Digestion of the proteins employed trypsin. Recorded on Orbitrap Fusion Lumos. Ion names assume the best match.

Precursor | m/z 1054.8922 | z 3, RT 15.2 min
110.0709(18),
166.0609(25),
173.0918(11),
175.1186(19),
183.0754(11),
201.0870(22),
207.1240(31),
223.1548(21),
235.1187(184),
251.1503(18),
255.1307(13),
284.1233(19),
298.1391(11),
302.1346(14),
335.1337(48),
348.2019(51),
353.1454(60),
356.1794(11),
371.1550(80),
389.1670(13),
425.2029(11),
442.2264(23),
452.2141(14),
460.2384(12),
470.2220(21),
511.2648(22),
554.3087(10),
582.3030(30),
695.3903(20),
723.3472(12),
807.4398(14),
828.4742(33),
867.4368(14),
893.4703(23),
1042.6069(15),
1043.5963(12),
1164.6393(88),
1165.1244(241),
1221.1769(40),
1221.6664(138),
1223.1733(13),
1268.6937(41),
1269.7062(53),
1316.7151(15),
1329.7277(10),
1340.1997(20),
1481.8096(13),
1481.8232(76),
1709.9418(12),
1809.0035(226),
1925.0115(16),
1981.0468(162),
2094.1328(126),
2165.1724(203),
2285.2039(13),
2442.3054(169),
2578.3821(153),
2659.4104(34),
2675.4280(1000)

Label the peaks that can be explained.
immonium H (110.0709) | a2 (173.0918) | y1 (175.1186) | b2-H2O (183.0754) | b2 (201.0870) | internal PH-CO (207.1240) | internal HI-CO (223.1548) | internal PH (235.1187) | internal HI (251.1503) | b3-H2O (284.1233) | b3 (302.1346) | internal PHI (348.2019) | b4-H2O (371.1550) | b4 (389.1670) | b5-H2O (470.2220) | internal PHIY (511.2648) | internal PHIYA (582.3030) | internal PHIYAI (695.3903) | y8 (828.4742) | y10 (1042.6069) | y12 (1268.6937) | y12 13C (1269.7062) | y14 (1481.8232) | y16 (1709.9418) | y17 (1809.0035) | y19 (1981.0468) | y20 (2094.1328) | y21 (2165.1724) | y24 (2578.3821) | y25 (2675.4280)

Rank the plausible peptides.
1. EATSVPHIYAIGDVVEGRPELTPIAIMAGR | 0.99